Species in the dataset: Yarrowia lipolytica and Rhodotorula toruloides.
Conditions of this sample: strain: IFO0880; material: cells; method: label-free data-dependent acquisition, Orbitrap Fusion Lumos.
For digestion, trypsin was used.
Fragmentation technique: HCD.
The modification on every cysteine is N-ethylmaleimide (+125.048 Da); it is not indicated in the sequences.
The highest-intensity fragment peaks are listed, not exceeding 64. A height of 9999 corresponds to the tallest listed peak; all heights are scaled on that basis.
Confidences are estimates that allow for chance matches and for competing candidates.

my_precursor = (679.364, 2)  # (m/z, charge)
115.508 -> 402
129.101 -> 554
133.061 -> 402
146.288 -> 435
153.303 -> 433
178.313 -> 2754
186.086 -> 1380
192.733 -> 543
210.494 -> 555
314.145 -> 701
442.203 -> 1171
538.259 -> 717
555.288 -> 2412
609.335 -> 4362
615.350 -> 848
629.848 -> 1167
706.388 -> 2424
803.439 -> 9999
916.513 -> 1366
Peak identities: y(6) at 609.335; y(7) +P at 706.388; y(8) +P at 803.439; b(2) +AN at 186.086; b(3) +Q at 314.145; b(4) +Q at 442.203; b(5) +L at 555.288; y(1)-H2O at 129.101; b(5)-NH3 at 538.259
Match: ANQQLPPPPPGNK, confident
PTMs: none | Explained intensity: 73% | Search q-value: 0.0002 | Neutral mass: 1356.713 Da | Residues whose order the peaks leave open: A1-N2, P8-K13